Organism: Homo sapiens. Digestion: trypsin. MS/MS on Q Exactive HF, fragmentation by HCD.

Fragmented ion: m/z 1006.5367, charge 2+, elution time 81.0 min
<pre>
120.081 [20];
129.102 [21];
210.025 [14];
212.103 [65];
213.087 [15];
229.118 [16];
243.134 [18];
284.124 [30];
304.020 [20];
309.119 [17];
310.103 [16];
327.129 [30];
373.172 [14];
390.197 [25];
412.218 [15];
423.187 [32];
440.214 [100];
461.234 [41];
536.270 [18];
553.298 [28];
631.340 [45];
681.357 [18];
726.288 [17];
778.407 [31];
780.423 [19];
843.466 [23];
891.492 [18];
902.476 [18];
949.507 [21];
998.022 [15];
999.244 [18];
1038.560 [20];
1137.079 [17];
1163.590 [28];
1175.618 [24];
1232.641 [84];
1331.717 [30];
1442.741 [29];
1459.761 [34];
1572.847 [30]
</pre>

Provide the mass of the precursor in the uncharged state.
Evaluating 2 × (m/z − 1.00728) gives 2011.059 Da.

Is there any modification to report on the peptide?
No, none.

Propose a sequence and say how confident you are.
NPDLIQVGHFLFGLANEK
P(correct): 99%

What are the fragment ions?
440.214: b4
1232.641: y11
212.103: b2
631.340: y6
461.234: y4
1459.761: y13
423.187: b4-17
778.407: y7
1331.717: y12
1572.847: y14
327.129: b3
1442.741: y13-17
553.298: b5
390.197: y3
1175.618: y10
843.466: y15^2+
129.102: y1-18
949.507: y17^2+
120.081: immonium F
1038.560: y9
780.423: b7
536.270: b5-17
891.492: y8
681.357: b6
309.119: b3-18
310.103: b3-17
229.118: internal DL
213.087: internal PD
998.022: parent-17^2+
412.218: a4
373.172: y3-17

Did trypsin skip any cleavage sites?
Zero missed sites.

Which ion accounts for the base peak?
Ion: b4. m/z: 440.214. Corresponds to the first 4 residues (NPDL), charge 1+.

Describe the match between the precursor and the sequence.
Error +3.0 ppm vs. calculated m/z 1006.5336.

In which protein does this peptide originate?
NACHT, LRR and PYD domains-containing protein 7 (NLRP7, Q8WX94), residues 512 to 529.